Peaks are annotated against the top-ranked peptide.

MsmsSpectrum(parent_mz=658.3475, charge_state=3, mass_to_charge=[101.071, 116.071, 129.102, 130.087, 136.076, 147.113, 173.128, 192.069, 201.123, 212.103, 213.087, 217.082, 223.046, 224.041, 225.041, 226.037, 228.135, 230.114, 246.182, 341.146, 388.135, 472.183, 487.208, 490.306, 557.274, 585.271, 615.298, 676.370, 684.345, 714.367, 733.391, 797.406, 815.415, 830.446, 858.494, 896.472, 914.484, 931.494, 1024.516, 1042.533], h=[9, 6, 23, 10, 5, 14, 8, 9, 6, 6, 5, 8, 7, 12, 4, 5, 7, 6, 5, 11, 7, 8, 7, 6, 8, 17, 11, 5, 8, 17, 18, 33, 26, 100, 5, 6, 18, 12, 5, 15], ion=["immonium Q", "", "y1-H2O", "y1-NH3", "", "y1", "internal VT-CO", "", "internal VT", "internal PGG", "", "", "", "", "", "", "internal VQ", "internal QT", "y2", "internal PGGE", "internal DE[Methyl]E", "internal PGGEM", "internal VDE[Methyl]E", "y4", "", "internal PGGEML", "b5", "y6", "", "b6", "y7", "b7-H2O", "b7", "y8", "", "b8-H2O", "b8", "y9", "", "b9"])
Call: KVDE[Methyl]EVTVQTPGGEMLVK
Conf.: 0.35
Lower-ranked matches: KVDEE[Methyl]VTVQTPGGEMLVK 0.35; KVD[Methyl]EEVTVQTPGGEMLVK 0.20
Too few site-determining ions to place the modification firmly.
Species: Bacillus subtilis

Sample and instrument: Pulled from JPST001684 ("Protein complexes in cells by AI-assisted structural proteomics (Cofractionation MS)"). organism=Bacillus subtilis subsp. subtilis str. 168. B. subtilis 168 cells crosslinked in cell with DSSO or untreated, lysed, native size-exclusion co-fractionation, trypsin digestion, C18 cleanup; label-free LC-MS/MS on Q Exactive HF with Ultimate 3000, 90 min gradient; MaxQuant peak lists. Conditions of this sample: strain: 168. Proteins were digested with trypsin.